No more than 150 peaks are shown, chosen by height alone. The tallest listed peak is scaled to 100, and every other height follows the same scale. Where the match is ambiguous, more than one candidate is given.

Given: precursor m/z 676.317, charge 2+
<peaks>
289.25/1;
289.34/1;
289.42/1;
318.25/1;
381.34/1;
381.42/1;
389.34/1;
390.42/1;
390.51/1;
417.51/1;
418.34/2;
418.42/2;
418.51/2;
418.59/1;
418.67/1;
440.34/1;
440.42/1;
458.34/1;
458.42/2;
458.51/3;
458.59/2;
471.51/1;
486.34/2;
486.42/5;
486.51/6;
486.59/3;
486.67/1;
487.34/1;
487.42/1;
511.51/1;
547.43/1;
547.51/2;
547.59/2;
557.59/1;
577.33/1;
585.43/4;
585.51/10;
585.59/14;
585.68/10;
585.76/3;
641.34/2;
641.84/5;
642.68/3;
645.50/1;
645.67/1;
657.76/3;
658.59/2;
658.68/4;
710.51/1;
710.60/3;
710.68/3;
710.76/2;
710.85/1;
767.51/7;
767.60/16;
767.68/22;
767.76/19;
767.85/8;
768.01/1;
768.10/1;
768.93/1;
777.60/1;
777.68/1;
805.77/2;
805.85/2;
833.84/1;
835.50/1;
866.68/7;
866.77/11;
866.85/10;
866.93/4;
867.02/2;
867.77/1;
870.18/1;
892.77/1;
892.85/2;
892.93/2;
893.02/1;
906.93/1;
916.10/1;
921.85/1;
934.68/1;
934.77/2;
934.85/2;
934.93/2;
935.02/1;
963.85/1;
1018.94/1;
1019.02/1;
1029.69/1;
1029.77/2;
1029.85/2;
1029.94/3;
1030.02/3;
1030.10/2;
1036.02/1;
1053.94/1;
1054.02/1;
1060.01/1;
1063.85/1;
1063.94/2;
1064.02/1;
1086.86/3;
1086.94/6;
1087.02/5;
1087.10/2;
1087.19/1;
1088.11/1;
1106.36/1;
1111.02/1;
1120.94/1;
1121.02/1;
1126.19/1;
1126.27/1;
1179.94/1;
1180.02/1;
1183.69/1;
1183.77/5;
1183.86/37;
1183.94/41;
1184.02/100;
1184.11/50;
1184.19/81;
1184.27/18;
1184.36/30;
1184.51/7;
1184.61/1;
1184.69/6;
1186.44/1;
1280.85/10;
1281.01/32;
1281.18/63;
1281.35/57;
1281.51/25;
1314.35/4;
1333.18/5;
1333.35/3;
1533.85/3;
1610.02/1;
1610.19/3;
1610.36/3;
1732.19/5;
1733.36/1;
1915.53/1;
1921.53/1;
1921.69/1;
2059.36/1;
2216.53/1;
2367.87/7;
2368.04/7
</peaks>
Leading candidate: APPGYVGYEEGGR, 0.70; something unlisted, 0.30
Peak assignments: [(418.42, "y4"), (458.51, "a5"), (486.51, "b5"), (547.51, "y5"), (585.59, "b6"), (710.68, "y6"), (767.68, "y7"), (805.77, "b8"), (866.77, "y8"), (934.85, "b9"), (1029.94, "y9"), (1086.94, "y10"), (1184.02, "y11"), (1281.01, "y12")]

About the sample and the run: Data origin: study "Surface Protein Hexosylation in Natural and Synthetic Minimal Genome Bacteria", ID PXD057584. Species in the dataset: Mycoplasmoides genitalium G37 and Mycoplasma mycoides subsp. capri str. GM12. Protein cleavage by trypsin. Instrument of acquisition: LTQ Orbitrap Velos Pro. Expect fragment mass errors of up to 0.5 m/z.